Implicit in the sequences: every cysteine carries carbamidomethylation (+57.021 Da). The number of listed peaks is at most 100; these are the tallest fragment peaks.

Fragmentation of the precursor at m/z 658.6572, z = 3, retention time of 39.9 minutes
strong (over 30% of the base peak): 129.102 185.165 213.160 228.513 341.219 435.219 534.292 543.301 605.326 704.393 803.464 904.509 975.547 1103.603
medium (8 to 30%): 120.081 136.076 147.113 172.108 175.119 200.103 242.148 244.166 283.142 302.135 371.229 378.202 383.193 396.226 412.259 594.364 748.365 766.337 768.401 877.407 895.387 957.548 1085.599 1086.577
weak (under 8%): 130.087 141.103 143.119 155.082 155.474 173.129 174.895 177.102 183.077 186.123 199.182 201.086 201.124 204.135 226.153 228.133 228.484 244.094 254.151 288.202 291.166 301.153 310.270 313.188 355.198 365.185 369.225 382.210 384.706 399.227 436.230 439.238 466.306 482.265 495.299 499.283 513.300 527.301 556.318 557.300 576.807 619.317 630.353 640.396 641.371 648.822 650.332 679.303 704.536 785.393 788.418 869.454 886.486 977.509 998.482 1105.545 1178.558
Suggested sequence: RSFEVEEVETPNSTPPR
Conf.: 90%
Calculated mass: 1972.9490 Da; Mass error: +0.4 ppm; Explained intensity: 10%; Backbone bonds with an ion: 9 of 16; Protein match: Septin-9 (SEPTIN9, Q9UHD8); Protein positions: 29-45; Neutral mass: 1972.950 Da
Peak annotations: {"immonium F": 120.08, "y1": 175.12, "b5-H2O^2+": 301.15, "y3": 369.23, "y7^2+": 384.71, "y8^2+": 435.22, "y5": 557.30, "b5": 619.32, "b6": 748.37, "y7": 768.40, "y8": 869.45, "b7": 877.41, "y9": 998.48}
Looks chimeric with: VLQATVVAVGSGSK [z=2] - y1 147.11, b2 213.16, y3 291.17, b3 341.22, y4 378.20, b4 412.26, y6 534.29, y7 605.33, y8 704.39, y9 803.46, y10 904.51, y11 975.55, y12 1103.60

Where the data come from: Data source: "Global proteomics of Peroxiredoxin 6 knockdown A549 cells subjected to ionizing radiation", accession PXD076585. Material from Homo sapiens was analysed. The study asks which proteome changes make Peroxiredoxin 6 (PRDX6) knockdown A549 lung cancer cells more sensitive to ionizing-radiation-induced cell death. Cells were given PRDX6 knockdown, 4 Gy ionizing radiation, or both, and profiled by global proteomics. Recorded for this sample: strain: A549; material: cells. The digest was prepared with trypsin. Spectra were recorded on Orbitrap Exploris 480 using HCD fragmentation.